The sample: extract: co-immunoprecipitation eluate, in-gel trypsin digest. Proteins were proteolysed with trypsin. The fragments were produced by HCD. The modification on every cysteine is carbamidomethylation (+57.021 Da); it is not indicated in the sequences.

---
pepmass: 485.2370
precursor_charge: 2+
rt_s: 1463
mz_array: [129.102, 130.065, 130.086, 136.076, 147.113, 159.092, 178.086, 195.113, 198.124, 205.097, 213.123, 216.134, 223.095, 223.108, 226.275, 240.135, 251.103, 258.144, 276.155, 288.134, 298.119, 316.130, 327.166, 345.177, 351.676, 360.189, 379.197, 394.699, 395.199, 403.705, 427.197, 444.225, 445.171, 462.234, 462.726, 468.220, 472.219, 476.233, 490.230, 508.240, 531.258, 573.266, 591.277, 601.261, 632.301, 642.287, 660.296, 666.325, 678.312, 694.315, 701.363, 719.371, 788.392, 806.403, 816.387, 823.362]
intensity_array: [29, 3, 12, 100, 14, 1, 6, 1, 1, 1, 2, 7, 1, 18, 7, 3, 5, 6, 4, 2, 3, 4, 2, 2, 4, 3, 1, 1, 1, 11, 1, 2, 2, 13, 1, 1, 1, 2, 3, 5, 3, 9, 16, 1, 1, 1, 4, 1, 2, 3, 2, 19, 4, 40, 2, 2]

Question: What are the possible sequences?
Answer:
* YSKEWEK - 99%

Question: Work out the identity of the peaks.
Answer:
147.11	y1
276.16	y2
462.23	y3
591.28	y4
719.37	y5
360.19	y5(2+)
806.40	y6
403.71	y6(2+)
251.10	b2
379.20	b3
508.24	b4
694.32	b5
823.36	b6
129.10	y1-18
130.09	y1-17
258.14	y2-18
444.23	y3-18
573.27	y4-18
701.36	y5-18
351.68	y5-17(2+)
788.39	y6-18
394.70	y6-18(2+)
490.23	b4-18
223.11	a2
666.33	a5
476.23	precursor-18(2+)
198.12	internal-SK-18
216.13	internal-SK
288.13	internal-EW-28
298.12	internal-EW-18
316.13	internal-EW
327.17	internal-SKE-18
345.18	internal-SKE
445.17	internal-EWE
531.26	internal-SKEW
136.08	imm Y
159.09	imm W